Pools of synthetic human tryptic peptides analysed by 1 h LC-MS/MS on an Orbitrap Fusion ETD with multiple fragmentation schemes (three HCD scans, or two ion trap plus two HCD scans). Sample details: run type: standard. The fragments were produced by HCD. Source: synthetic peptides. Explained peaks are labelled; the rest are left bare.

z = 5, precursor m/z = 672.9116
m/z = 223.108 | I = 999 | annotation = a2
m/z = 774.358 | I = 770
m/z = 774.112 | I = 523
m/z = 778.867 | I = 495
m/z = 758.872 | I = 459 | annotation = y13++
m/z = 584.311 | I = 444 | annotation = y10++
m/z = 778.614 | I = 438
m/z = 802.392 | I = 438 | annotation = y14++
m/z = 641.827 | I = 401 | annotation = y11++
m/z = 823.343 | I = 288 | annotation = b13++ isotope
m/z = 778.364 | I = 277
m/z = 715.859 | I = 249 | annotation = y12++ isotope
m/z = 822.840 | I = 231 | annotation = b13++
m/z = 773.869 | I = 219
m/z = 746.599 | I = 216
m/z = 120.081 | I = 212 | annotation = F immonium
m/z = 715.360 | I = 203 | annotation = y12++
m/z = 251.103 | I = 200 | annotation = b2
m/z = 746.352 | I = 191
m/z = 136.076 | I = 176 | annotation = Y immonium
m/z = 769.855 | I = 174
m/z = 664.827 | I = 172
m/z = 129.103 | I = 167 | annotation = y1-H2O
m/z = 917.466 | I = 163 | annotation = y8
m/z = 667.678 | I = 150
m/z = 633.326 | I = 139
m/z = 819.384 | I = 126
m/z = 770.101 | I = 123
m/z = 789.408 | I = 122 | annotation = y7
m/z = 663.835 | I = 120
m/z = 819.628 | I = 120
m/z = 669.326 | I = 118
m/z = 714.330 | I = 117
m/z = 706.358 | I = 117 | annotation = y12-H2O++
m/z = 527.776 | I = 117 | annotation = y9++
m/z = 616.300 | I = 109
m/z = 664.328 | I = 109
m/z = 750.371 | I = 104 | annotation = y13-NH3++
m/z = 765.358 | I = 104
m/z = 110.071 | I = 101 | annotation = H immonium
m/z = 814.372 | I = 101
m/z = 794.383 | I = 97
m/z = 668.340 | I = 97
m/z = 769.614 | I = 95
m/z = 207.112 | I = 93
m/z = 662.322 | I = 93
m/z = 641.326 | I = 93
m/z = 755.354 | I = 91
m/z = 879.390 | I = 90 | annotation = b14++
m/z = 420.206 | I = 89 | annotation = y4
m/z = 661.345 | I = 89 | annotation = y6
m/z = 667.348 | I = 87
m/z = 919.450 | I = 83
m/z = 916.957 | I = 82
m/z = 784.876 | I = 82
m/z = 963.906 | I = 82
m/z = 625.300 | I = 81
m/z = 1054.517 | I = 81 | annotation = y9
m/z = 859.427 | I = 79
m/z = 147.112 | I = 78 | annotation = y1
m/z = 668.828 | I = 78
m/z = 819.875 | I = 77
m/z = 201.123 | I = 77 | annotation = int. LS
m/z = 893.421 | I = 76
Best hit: SYQC[+57.0215]NEC[+57.0215]KKPFSDLSSFDLHQQLQSGEK, fairly confident, 90%
Molecular formula: C143H218N40O50S2
Calculated mass: 3359.5187 Da
Intensity explained: 47%
Bonds covered: 13 of 27